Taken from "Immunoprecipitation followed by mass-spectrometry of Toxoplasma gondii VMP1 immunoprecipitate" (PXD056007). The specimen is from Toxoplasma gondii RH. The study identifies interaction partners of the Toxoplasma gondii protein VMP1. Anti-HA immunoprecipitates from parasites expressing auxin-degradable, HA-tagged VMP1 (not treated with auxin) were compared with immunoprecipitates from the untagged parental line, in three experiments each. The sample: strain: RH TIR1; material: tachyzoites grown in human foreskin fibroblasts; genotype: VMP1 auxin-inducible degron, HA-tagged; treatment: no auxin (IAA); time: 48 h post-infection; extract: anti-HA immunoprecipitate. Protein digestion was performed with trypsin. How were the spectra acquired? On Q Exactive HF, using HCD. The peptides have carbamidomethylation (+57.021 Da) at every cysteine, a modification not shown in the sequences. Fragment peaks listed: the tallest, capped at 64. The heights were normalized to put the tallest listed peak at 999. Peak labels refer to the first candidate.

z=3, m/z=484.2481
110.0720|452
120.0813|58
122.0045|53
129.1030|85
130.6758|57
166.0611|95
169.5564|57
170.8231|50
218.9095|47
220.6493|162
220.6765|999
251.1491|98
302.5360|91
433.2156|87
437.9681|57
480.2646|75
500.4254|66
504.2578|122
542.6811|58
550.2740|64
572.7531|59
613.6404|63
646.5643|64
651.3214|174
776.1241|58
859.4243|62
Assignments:
433.2156 → y4
504.2578 → y5
651.3214 → y6
859.4243 → y8
251.1491 → b2
110.0720 → imm. H
120.0813 → imm. F
Peptide: IHGQGVAHFASGNR
Confidence in the match: very likely, 90%
Not ruled out: none in contention
Modifications: none
Elemental formula: C62H95N23O18
Error: -0.1 ppm
Intensity explained: 32%
Bond coverage: 5 of 13
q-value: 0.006
Source protein: Membrane occupation and recognition nexus protein MORN1 (BN1205_094520, A0A0F7VBC6)
Order not fixed by the main ion series: I1-H2, G3-V6, A7-H8, S11-R14